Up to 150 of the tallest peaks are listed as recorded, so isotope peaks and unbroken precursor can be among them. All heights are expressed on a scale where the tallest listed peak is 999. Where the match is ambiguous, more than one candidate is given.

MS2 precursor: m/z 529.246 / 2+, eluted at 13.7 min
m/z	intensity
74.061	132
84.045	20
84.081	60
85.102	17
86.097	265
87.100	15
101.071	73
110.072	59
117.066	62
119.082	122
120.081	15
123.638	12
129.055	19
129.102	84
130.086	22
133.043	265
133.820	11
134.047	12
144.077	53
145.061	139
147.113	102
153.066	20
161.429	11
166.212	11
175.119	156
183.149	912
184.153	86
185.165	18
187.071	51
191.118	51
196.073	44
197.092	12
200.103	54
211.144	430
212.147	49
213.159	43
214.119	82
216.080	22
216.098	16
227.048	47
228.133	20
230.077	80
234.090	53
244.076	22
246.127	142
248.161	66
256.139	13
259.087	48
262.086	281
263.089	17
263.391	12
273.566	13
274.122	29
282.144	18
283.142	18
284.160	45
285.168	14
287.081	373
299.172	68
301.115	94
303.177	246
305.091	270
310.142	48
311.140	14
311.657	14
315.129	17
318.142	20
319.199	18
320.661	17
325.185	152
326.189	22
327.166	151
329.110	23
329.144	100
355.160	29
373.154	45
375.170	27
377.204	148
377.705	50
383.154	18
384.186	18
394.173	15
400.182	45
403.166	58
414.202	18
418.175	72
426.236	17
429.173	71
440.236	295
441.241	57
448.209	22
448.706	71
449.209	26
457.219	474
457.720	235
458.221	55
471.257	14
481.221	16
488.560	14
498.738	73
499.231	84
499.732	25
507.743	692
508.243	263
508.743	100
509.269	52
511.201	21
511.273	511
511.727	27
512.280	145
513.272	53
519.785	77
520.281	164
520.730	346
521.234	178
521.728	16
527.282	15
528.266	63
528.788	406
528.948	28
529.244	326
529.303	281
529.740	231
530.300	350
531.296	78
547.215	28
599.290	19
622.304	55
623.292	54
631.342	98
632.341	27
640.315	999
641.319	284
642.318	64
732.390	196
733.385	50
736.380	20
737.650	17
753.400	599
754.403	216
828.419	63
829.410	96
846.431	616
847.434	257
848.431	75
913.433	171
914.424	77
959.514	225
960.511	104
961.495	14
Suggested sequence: (+43.01)-TC(+57.02)IEAHQR (very high)
Mods: carbamylation on the N-terminus and carbamidomethylation on C2
Theoretical neutral mass: 1056.4771 Da
Backbone bonds with an ion: 7 of 7
Source protein: E3 ubiquitin-protein ligase TRIM33 (TRIM33, Q9UPN9)
Taxon: Homo sapiens
Residues the ladder does not order: none
Annotation: [(175.119, "y1 +R"), (303.177, "y2 +Q"), (440.236, "y3 +H"), (511.273, "y4 +A"), (256.139, "y4^2"), (640.315, "y5 +E"), (320.661, "y5^2"), (753.400, "y6 +I"), (377.204, "y6^2"), (913.433, "y7 +C(+57.02)"), (457.219, "y7^2"), (145.061, "b1 +(+43.01)-T"), (305.091, "b2 +C(+57.02)"), (418.175, "b3 +I"), (547.215, "b4 +E"), (285.168, "y2-H2O"), (622.304, "y5-H2O"), (623.292, "y5-NH3"), (311.657, "y5-H2O^2"), (736.380, "y6-NH3"), (448.209, "y7-H2O^2"), (448.706, "y7-NH3^2"), (287.081, "b2-H2O"), (117.066, "a1"), (520.730, "p-NH3^2"), (529.244, "p^2"), (246.127, "int(C(+57.02)I-CO)"), (274.122, "int(C(+57.02)I)"), (403.166, "int(C(+57.02)IE)"), (74.061, "imm T"), (84.045, "imm E-H2O"), (86.097, "imm L/I"), (101.071, "imm Q"), (110.072, "imm H"), (133.043, "imm C(cam)"), (87.100, "imm L/I iso1"), (134.047, "imm C(cam) iso1"), (377.705, "y6^2 iso1"), (441.241, "y3 iso1"), (449.209, "y7-NH3^2 iso1"), (457.720, "y7^2 iso1"), (458.221, "y7^2 iso2"), (512.280, "y4 iso1"), (521.234, "p-NH3^2 iso1"), (641.319, "y5 iso1"), (642.318, "y5 iso2"), (754.403, "y6 iso1")]

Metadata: Sample species: Homo sapiens. Sample conditions: strain: U2OS; treatment: hydroxyurea; time: 2 h; extract: His10-SUMO-2 conjugate purification (denaturing). Enzyme: trypsin. The fragments were produced by HCD.